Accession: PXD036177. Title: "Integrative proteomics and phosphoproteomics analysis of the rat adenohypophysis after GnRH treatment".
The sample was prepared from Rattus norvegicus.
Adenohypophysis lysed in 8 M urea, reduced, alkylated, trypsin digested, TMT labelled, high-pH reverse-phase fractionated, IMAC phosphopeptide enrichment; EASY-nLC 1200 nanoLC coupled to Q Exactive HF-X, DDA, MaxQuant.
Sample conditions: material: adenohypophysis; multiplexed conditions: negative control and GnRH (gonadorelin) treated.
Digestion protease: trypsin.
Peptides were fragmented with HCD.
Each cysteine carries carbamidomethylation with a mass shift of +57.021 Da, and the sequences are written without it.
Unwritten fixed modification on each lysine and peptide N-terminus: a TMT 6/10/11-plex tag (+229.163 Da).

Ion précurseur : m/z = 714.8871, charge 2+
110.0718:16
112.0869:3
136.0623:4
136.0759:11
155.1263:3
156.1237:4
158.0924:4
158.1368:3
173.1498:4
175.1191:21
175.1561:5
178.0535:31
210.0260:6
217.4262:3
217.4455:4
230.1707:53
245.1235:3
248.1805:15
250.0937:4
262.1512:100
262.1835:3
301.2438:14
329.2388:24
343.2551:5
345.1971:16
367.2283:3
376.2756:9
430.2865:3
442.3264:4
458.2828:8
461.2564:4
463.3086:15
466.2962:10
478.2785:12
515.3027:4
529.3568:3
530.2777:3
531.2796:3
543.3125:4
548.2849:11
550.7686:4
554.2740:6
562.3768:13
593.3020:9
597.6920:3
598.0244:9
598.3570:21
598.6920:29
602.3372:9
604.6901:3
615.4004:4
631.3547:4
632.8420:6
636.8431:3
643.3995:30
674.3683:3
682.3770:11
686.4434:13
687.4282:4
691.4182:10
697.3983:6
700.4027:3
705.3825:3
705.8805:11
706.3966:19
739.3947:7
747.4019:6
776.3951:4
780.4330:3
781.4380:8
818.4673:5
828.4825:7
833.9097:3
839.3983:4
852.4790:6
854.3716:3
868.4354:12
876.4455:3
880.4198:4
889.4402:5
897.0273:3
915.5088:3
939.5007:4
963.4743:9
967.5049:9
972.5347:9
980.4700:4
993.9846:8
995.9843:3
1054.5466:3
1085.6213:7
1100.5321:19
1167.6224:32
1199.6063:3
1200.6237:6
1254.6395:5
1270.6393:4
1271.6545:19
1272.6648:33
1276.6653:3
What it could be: {"VHSEVASLDSR": 0.99}
Monoisotopic mass: 1427.7571 Da | Matched intensity: 39% | Source protein: Acyl-CoA thioesterase 9 (Acot9, F7ETS0) | Position in protein: 379-389
Peak assignments:
immonium H: 110.0718
immonium R-17: 112.0869
y1-17: 158.0924
y1: 175.1191
cleaved tag: 230.1707
y2-17: 245.1235
y2: 262.1512
a1: 301.2438
b1: 329.2388
b7-18^2: 461.2564
b2: 466.2962
y10^2: 550.7686
b4: 682.3770
parent-18^2: 705.8805
y7: 747.4019
b5: 781.4380
b6: 852.4790
y8: 876.4455
b7: 939.5007
y9: 963.4743
y10: 1100.5321
b9: 1167.6224
b10: 1254.6395
Probably mixed in: DLGSHEVSK, 2+, precursor 715.41. Ions: y1 376.2756, b2 458.2828, y2 463.3086, b3 515.3027, y3 562.3768, b4 602.3372, y4 691.4182, b5 739.3947, y5 828.4825, b6 868.4354, y6 915.5088, b7 967.5049, y7 972.5347, y8 1085.6213